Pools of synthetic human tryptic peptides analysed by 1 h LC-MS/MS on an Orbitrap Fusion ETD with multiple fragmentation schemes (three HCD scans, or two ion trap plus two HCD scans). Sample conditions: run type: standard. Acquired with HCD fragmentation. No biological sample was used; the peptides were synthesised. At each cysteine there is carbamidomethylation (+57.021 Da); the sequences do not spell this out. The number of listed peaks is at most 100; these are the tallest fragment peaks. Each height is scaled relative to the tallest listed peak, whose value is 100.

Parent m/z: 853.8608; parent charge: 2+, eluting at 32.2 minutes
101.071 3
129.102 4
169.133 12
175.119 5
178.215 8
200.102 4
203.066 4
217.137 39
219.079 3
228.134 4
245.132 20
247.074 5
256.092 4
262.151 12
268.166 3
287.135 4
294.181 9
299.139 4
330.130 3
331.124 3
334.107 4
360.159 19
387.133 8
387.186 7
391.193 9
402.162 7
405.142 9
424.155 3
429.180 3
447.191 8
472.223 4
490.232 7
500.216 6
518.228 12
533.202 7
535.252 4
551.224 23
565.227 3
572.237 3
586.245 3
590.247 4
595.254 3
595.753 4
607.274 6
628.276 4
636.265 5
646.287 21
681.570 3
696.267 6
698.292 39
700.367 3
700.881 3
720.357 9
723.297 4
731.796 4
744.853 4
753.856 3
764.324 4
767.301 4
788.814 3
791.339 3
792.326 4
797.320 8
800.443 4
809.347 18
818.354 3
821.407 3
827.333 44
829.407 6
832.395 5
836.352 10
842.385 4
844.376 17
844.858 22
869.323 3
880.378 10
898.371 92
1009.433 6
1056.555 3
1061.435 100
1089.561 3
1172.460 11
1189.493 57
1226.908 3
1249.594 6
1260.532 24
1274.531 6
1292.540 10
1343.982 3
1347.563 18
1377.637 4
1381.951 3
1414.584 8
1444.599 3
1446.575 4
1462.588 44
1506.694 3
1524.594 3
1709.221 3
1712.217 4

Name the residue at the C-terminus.
R (arginine).

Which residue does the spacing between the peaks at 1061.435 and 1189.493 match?
Gap of 128.058 observed, consistent with residue mass 128.059 for glutamine (Q).

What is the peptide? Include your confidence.
IMDSAQYAEFCESR
Estimated confidence: firm, 99%
Alternative assignments: none

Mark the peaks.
{"y1+": 175.119, "y2+": 262.151, "y3+": 391.193, "y4+": 551.224, "y5+": 698.292, "y6+": 827.333, "y7+": 898.371, "y8+": 1061.435, "y9+": 1189.493, "y9++": 595.254, "y10+": 1260.532, "y11+": 1347.563, "y12+": 1462.588, "y12++": 731.796, "y13++": 797.320, "b2+": 245.132, "b3+": 360.159, "b4+": 447.191, "b5+": 518.228, "b6+": 646.287, "b7+": 809.347, "b9+": 1009.433, "y9-NH3+": 1172.460, "y9-H2O++": 586.245, "b4-H2O+": 429.180, "b5-H2O+": 500.216, "b6-H2O+": 628.276, "b7-H2O+": 791.339, "b7-NH3+": 792.326, "a2+": 217.137, "a5+": 490.232, "p-H2O++": 844.858, "internal-AQ": 200.102, "internal-DS": 203.066, "internal-MD-CO": 219.079, "internal-MD": 247.074, "internal-SAQ": 287.135, "internal-MDS": 334.107, "internal-DSAQ": 402.162, "internal-MDSA": 405.142, "immonium Q": 101.071, "y9++ iso1": 595.753}

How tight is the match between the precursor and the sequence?
With a calculated m/z of 853.8611, the error comes to -0.3 ppm.